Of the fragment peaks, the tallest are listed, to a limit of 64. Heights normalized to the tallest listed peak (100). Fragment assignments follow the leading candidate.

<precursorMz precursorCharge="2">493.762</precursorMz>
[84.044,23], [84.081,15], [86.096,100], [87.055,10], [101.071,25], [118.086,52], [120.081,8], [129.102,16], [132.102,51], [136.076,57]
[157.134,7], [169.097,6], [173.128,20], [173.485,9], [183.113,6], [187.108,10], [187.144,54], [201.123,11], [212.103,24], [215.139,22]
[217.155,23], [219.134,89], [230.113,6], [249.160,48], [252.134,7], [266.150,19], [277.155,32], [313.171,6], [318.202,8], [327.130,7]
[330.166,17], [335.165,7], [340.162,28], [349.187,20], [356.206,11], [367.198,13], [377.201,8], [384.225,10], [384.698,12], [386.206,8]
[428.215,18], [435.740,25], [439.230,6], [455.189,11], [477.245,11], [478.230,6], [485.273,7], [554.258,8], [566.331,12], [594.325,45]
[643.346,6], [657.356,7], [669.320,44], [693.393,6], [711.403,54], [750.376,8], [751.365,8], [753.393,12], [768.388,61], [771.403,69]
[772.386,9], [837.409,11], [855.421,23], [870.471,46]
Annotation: 132.102 [y_1 +L] | 219.134 [y_2 +S] | 318.202 [y_3 +V] | 657.356 [y_6 +PNQ] | 772.386 [y_7 +D] | 215.139 [b_2 +TL] | 330.166 [b_3 +D] | 669.320 [b_6 +PNQ] | 768.388 [b_7 +V] | 855.421 [b_8 +S] | 201.123 [y_2-H2O] | 750.376 [b_7-H2O] | 751.365 [b_7-NH3] | 837.409 [b_8-H2O] | 187.144 [a_2] | 327.130 [int. DPN] | 340.162 [int. PNQ] | 439.230 [int. PNQV] | 455.189 [int. DPNQ] | 84.044 [immonium Q-NH3] | 86.096 [immonium L/I] | 87.055 [immonium N] | 101.071 [immonium Q]
Ranking:
  TLDPNQVSL | 99%
Formula: C42H71N11O16 | Calculated mass: 985.5080 Da | Explained intensity: 45% | Source protein: Protein phosphatase Slingshot homolog 2 (SSH2, Q76I76) | Position in protein: 1063-1071 | Taxon: Homo sapiens | Residues the ladder does not order: T1-L2, P4-Q6
Likely also present: YLPPATQVV (2+), giving 118.086 [y_1] | 217.155 [y_2] | 277.155 [b_2] | 643.346 [b_6] | 711.403 [y_7] | 771.403 [b_7] | 870.471 [b_8]

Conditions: organism=Homo sapiens. Sample details: run type: fraction series; strain: SK-N-MC expressing HLA-A*02:01; material: cells; health: Ewing sarcoma; treatment: interferon gamma; dose: 100 IU/mL; time: 24 h; extract: HLA class I peptides (bb7.2 immunoprecipitation); fraction: 7. Measurement was carried out with no protease digestion. Tandem mass spectra were obtained on Orbitrap Fusion by means of HCD fragmentation.